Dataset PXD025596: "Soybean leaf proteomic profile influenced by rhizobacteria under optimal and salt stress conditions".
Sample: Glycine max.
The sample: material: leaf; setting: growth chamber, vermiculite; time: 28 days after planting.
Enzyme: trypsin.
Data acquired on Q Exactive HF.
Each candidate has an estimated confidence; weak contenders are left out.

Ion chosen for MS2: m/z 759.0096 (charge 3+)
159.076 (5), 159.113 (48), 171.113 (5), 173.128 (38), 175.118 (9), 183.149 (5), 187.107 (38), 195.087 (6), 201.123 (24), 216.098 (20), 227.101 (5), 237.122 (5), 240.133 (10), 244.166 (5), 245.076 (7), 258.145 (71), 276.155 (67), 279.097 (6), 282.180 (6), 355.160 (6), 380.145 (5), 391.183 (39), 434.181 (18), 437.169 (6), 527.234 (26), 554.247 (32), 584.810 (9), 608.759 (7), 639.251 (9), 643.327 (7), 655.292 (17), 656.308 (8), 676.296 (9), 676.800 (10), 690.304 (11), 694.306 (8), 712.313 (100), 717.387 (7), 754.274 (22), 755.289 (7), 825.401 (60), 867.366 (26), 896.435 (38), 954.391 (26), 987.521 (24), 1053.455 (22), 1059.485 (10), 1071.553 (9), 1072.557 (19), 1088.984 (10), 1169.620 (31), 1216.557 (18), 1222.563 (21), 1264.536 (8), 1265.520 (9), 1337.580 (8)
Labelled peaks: GT internal at 159.08, a2 at 159.11, IG internal at 171.11, SL-CO internal at 173.13, b2 at 187.11, SL internal at 201.12, DE internal at 245.08, y2-H2O at 258.15, y2 at 276.16, DY internal at 279.10, b3-H2O at 282.18, TYD internal at 380.15, y3 at 391.18, GTYD internal at 437.17, b9++ at 527.23, y4 at 554.25, b10++ at 608.76, y5 at 655.29, b11++ at 690.30, y6-H2O at 694.31, y6 at 712.31, y7 at 825.40, y8 at 896.44, b9 at 1053.46, y9 at 1059.49, y10 at 1222.56, y11 at 1337.58
Leading candidate: VSLDDDRHDYYAIGTYDEK
Conf.: 0.65
Other candidates: VSLDDDRHDYYALGTYDEK (confidence 0.30)
The I/L forms fit the peaks equally well.
Observed mass: 2274.007 Da